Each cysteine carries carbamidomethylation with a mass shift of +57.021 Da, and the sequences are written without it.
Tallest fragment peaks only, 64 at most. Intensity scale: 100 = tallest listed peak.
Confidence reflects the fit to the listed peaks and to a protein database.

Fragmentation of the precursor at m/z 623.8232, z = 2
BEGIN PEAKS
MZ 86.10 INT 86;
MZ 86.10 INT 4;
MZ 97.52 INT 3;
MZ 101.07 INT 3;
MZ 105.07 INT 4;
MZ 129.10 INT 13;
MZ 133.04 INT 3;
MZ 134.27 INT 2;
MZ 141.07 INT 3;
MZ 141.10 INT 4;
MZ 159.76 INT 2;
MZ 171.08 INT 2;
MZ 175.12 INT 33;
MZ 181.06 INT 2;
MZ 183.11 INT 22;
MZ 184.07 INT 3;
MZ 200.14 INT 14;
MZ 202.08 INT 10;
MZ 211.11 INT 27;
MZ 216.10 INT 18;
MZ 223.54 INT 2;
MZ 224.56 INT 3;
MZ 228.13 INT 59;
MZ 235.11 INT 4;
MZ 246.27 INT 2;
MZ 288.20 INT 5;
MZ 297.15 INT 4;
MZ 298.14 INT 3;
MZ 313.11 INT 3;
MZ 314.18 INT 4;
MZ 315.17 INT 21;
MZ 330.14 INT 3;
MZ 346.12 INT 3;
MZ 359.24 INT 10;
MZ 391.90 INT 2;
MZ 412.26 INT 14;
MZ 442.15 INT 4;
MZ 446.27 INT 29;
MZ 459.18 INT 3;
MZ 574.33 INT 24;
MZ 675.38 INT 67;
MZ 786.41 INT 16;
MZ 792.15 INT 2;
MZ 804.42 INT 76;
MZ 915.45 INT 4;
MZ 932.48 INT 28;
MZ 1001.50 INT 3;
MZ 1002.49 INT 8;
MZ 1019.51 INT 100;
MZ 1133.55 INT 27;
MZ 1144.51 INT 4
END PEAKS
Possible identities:
1) INSQETQSAIR (very high, 99%)
Molecular formula: C50H87N17O20 | Neutral mass: 1245.632 Da | Residues the ladder does not order: none
Ion assignments: y9 1019.51, Imm-L/I 86.10, y7 804.42, y6 675.38, b2 228.13, y1 175.12, y4 446.27, y8 932.48, y10 1133.55, b2-NH3 211.11, y5 574.33, b3 315.17, internal SQ 216.10, y7-H2O 786.41, a2 200.14, internal NS 202.08, y3 359.24, y9-NH3 1002.49, y2 288.20, b3-H2O 297.15, y8-NH3 915.45, internal NS-H2O 184.07, internal NSQE 459.18, b3-NH3 298.14, internal NSQ 330.14, y9-H2O 1001.50, Imm-Q 101.07

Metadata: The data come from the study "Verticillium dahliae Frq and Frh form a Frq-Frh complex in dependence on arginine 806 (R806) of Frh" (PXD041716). The sample is from Verticillium dahliae JR2. Proteins were cut into peptides with trypsin. Data were collected on Q Exactive HF. Fragments with a clear isotope pattern were recalculated as singly charged ions.